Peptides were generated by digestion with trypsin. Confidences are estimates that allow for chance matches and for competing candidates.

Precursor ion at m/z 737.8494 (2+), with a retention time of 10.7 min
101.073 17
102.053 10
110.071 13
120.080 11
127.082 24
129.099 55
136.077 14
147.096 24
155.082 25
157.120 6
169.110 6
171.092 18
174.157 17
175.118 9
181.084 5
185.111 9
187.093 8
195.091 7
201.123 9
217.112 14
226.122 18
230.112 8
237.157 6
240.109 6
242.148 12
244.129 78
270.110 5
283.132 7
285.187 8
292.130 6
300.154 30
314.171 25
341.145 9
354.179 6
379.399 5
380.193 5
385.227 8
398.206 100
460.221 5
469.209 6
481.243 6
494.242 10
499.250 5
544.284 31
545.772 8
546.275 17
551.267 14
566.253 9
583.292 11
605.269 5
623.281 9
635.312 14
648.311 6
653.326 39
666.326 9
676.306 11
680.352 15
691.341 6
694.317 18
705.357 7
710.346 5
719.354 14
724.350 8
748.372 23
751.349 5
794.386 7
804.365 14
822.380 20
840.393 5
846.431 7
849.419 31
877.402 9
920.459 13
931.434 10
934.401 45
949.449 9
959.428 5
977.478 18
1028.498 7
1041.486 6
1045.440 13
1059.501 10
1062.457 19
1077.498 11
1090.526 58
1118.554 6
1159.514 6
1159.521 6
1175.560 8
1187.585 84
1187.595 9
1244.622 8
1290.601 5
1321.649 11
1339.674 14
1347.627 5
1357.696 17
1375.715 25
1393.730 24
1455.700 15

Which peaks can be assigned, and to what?
y2 +PQ 244.129
y4 +PG 398.206
y5 +T 499.250
y7 +PG 653.326
y8 +A 724.350
b3 +GAP 226.122
b5 +GA 354.179
b6 +D 469.209
b8 +GP 623.281
b9 +A 694.317
b10 +G 751.349
b11 +A 822.380
b14 +PGT 1077.498
y4-H2O 380.193
y5-H2O 481.243
y7-H2O 635.312
b8-H2O 605.269
b9-H2O 676.306
b11-H2O 804.365
b14-H2O 1059.501
a2 101.073
a9 666.326
a11 794.386
DGP internal 270.110
PGAD internal 341.145

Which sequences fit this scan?
GAPGADGPAGAPGTPGPQ (confident, 99%)

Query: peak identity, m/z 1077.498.
The annotation at m/z 1077.498 is b14, which stands for the first 14 residues (GAPGADGPAGAPGT), charge 1+.